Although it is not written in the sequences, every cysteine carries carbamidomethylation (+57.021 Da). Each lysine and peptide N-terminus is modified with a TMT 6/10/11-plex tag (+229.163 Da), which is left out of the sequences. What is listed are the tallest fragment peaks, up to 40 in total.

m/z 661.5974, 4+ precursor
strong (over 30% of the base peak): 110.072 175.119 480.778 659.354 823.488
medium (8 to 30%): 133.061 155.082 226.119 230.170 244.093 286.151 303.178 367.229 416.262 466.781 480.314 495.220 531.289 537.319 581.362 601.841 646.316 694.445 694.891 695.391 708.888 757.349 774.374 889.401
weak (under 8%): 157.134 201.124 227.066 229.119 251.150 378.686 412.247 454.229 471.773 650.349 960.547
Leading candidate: HITLEHLEDVPGALDQDDLQR, high
Modified residues: only the fixed ones
Calculated monoisotopic mass: 2642.3503 Da
Share of listed intensity explained: 92%
Cleavages seen: 17 of 20
Protein match: Ankyrin 2, brain (Ank2, S4R2Q9)
Protein's organism: Mus musculus
Stretches of unproven order: P11-L14
Annotated peaks: 175.119 -> y1; 303.178 -> y2; 416.262 -> y3; 531.289 -> y4; 646.316 -> y5; 774.374 -> y6; 889.401 -> y7; 367.229 -> b1; 480.314 -> b2; 581.362 -> b3; 694.445 -> b4; 823.488 -> b5; 412.247 -> b5(2+); 960.547 -> b6; 480.778 -> b6(2+); 537.319 -> b7(2+); 601.841 -> b8(2+); 659.354 -> b9(2+); 708.888 -> b10(2+); 286.151 -> y2-NH3; 757.349 -> y6-NH3; 378.686 -> y6-H2O(2+); 471.773 -> b6-H2O(2+); 650.349 -> b9-H2O(2+); 155.082 -> internal PG; 201.124 -> internal LD-CO; 226.119 -> internal PGA; 229.119 -> internal LD; 244.093 -> internal DQ; 251.150 -> internal HL; 454.229 -> internal PGALD; 495.220 -> internal HLED; 110.072 -> immonium H; 230.170 -> intact tag

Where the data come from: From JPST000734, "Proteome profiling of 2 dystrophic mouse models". The sample was obtained from Mus musculus. The sample: strain: C57BL/6 background; material: tibialis anterior muscle; health: mixed: healthy and Duchenne muscular dystrophy models; time: 80 weeks of age; multiplexed genotypes: wild type, mdx, mdx52 (3 mice each); fraction: IEF fraction 32. The digestion used trypsin. Mass spectrometer: Q Exactive. Fragmentation method: HCD.